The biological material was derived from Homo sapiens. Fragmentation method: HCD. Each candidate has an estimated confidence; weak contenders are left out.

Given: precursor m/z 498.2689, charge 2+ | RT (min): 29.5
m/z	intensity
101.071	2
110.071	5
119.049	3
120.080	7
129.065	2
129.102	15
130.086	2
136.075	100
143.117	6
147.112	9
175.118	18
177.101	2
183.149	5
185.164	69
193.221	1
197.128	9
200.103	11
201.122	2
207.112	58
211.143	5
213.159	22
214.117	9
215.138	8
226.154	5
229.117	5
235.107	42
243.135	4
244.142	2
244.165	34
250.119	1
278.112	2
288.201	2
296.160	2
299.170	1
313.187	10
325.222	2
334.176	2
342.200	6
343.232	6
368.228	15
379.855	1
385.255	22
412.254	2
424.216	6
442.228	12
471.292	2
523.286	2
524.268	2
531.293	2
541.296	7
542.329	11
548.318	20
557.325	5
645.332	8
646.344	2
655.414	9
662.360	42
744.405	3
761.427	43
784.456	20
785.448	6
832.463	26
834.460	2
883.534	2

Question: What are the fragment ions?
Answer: 175.118 (y1), 288.201 (y2), 385.255 (y3), 548.318 (y4), 662.360 (y5), 761.427 (y6), 832.463 (y7), 235.107 (b2), 334.176 (b3), 368.228 (y3-NH3), 531.293 (y4-NH3), 645.332 (y5-NH3), 744.405 (y6-NH3), 207.112 (a2), 183.149 (internal PL-CO), 211.143 (internal PL), 214.117 (internal VN), 250.119 (internal NY-CO), 278.112 (internal NY), 136.075 (Y immonium)

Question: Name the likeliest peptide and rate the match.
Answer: {"YAVNYPLR": "very strong, 99%"}

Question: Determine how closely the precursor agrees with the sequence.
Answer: Taking 498.2691 as the calculated m/z, the error equals -0.4 ppm.

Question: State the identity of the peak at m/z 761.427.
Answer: That's y6 at m/z 761.427, in other words the last 6 residues (VNYPLR), charge 1+.

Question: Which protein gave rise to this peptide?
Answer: Histone deacetylase 1 (HDAC1, Q13547), residues 222 to 229.

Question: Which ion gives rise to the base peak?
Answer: m/z 136.075 = Y immonium; the immonium ion of tyrosine.